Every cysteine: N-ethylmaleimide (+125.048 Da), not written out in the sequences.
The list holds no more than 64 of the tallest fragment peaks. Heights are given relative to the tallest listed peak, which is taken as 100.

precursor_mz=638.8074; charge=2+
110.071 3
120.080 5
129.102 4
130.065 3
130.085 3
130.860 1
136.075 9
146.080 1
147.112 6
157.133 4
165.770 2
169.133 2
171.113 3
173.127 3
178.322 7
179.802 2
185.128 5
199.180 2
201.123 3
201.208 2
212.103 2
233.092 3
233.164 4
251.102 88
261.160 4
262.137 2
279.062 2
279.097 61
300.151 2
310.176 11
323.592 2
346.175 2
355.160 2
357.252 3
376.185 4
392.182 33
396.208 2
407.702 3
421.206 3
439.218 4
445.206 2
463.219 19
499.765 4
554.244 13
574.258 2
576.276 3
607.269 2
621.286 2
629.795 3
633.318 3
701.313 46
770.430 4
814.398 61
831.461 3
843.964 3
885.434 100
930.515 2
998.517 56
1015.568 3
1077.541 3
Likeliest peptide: DYLAIFDEYK [firm]
Theoretical neutral mass: 1275.6023 Da
Precursor error: -1.6 ppm
Matched intensity: 86%
Cleavages seen: 8 of 9
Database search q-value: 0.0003
Neutral mass: 1275.600 Da
Marked peaks: 120.080 imm. F, 129.102 y1-H2O, 130.085 y1-NH3, 136.075 imm. Y, 147.112 y1, 157.133 int LA-CO, 185.128 int LA, 233.164 int IF-CO, 251.102 a2, 261.160 int IF, 279.097 b2, 310.176 y2, 376.185 int IFD, 392.182 b3, 407.702 y6^2+, 421.206 y3-H2O, 439.218 y3, 445.206 b4-H2O, 463.219 b4, 499.765 y8^2+, 554.244 y4, 701.313 y5, 814.398 y6, 885.434 y7, 998.517 y8

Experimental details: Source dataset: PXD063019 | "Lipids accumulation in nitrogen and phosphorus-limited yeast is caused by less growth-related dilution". Species listed for the study: Yarrowia lipolytica and Rhodotorula toruloides. Recorded for this sample: strain: IFO0880; material: cells; method: label-free data-dependent acquisition, Orbitrap Fusion Lumos. The enzyme used for digestion was trypsin. Spectra were acquired by HCD fragmentation.